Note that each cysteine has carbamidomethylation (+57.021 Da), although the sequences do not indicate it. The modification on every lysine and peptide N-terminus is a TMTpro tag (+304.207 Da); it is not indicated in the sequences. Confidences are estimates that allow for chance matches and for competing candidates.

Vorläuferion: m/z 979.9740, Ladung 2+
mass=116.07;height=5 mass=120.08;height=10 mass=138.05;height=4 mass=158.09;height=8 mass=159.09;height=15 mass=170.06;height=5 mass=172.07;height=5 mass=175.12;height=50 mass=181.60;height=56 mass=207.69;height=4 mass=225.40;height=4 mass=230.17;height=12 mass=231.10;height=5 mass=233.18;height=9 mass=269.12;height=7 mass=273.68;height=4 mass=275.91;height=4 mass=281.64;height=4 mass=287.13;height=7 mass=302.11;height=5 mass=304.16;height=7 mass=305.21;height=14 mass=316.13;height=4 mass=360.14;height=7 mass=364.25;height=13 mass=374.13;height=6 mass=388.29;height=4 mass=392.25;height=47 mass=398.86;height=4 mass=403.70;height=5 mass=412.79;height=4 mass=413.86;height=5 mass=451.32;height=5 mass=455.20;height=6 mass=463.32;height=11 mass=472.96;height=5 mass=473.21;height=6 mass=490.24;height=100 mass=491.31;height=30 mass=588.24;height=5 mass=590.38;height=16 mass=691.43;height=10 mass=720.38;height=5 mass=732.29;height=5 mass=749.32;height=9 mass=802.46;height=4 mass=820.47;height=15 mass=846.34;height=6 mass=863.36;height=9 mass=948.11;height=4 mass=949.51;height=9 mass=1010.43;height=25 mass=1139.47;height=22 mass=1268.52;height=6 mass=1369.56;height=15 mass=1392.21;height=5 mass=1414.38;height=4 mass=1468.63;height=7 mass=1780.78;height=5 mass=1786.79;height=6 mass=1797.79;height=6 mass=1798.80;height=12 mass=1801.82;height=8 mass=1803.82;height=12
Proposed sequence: SVVTEEFNGSDWER
ID confidence: confident, 99%
Chemical formula: C79[13C]7H128N20[15N]2O30
Calculated monoisotopic mass: 1957.9342 Da
Error: -0.4 ppm
Matched intensity: 69%
Bonds covered: 11 of 13
Protein match: Centromere protein V (Cenpv, Q9CXS4)
Protein positions: 225-238
Species: Mus musculus
Peak annotations: 175.12 [y1 +R], 304.16 [y2 +E], 490.24 [y3 +W], 749.32 [y6 +GSD], 863.36 [y7 +N], 1010.43 [y8 +F], 1139.47 [y9 +E], 1268.52 [y10 +E], 1369.56 [y11 +T], 1468.63 [y12 +V], 392.25 [b1 +S], 491.31 [b2 +V], 590.38 [b3 +V], 691.43 [b4 +T], 820.47 [b5 +E], 949.51 [b6 +E], 158.09 [y1-NH3], 287.13 [y2-NH3], 473.21 [y3-NH3], 588.24 [y4-NH3], 732.29 [y6-NH3], 846.34 [y7-NH3], 802.46 [b5-H2O], 364.25 [a1], 463.32 [a2], 172.07 [internal NG], 231.10 [internal TE], 302.11 [internal DW], 316.13 [internal WE], 360.14 [internal TEE], 374.13 [internal NGSD], 120.08 [Imm-F], 159.09 [Imm-W], 305.21 [cleaved tag]

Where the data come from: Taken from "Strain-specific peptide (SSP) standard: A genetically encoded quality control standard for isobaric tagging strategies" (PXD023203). Sample species: Mus musculus. Sample conditions: material: liver; mixed channels: liver from 8 mouse strains (129S1/SvImJ, A/J, C57BL/6J, CAST/EiJ, NOD/ShiLtJ, NZO/HlLtJ, PWK/PhJ, WSB/EiJ). The protein sample was treated with trypsin for digestion. Instrument: Orbitrap Eclipse; fragmentation: HCD.